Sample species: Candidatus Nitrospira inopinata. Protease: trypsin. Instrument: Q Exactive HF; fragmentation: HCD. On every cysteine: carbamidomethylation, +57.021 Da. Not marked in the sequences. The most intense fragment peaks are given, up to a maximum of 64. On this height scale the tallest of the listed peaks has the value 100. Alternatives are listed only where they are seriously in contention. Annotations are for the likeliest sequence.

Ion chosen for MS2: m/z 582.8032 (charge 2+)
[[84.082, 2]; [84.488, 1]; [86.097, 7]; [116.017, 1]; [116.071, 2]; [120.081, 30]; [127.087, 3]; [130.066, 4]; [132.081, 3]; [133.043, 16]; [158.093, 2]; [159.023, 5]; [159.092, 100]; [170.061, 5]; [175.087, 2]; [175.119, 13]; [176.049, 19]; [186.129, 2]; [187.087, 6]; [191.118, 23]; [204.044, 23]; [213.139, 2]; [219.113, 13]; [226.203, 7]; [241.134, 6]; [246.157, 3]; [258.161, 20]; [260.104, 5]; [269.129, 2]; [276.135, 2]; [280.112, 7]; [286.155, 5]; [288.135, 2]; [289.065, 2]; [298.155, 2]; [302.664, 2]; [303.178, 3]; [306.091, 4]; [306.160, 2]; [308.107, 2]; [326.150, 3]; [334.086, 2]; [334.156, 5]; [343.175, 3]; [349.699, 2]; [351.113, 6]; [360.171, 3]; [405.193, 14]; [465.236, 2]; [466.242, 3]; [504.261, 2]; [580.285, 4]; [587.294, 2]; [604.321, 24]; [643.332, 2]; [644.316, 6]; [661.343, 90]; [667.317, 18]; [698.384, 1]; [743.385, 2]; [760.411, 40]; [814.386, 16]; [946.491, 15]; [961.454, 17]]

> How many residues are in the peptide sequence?
10 amino acid residues.

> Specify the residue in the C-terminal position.
Arginine [R].

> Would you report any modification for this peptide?
No, nothing to report.

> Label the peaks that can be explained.
y1 = 175.12 | y2 = 246.16 | y5 = 604.32 | y5^2 = 302.66 | y6 = 661.34 | y7 = 760.41 | y8 = 946.49 | b2 = 219.11 | b3 = 405.19 | b4 = 504.26 | y1-NH3 = 158.09 | y3-NH3 = 343.18 | y5-NH3 = 587.29 | y6-NH3 = 644.32 | y7-NH3 = 743.39 | y8-NH3^2 = 465.24 | a2 = 191.12 | WV-CO internal = 258.16 | WV internal = 286.16 | FW-CO internal = 306.16 | FW internal = 334.16 | immonium F = 120.08 | immonium W = 159.09

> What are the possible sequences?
{"AFWVGPFNAR": "firm, 99%"}

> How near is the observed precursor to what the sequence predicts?
Theoretical m/z 582.8011; mass error +3.6 ppm.

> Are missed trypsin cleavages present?
There are none.

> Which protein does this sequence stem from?
Putative Iron(III) dicitrate transport protein FecA (NITINOP_1884, A0A0S4KUJ1), residues 696 to 705.